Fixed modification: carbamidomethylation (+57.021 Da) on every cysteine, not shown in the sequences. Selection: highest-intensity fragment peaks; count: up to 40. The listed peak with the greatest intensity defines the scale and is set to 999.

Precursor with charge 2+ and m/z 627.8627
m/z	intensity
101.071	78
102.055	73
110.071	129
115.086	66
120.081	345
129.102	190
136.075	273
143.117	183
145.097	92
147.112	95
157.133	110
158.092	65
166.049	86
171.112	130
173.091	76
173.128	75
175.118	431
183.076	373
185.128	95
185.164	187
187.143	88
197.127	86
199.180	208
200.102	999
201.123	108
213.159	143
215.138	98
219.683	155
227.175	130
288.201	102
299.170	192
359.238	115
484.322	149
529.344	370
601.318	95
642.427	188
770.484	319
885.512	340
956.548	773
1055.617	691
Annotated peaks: 175.118 y1 | 288.201 y2 | 359.238 y3 | 529.344 y5 | 642.427 y6 | 770.484 y7 | 885.512 y8 | 956.548 y9 | 1055.617 y10 | 200.102 b2 | 299.170 b3 | 158.092 y1-NH3 | 183.076 b2-NH3 | 143.117 internal-VA-CO | 157.133 internal-LA-CO | 171.112 internal-VA | 185.128 internal-LA | 101.071 imm(Q)
Call: AQVADQLGLALR (near certain, 99%)
Modifications: none
Error: +1.3 ppm
Explained intensity: 65%
Bonds covered: 9 of 11
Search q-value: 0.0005
Measured neutral mass: 1253.711 Da
Residues whose order the peaks leave open: A1-Q2, G8-L9

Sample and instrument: Recorded for this sample: organism: Homo sapiens; material: ancient dental calculus; protein fraction: insoluble (GuHCl). The protein sample was treated with trypsin for digestion.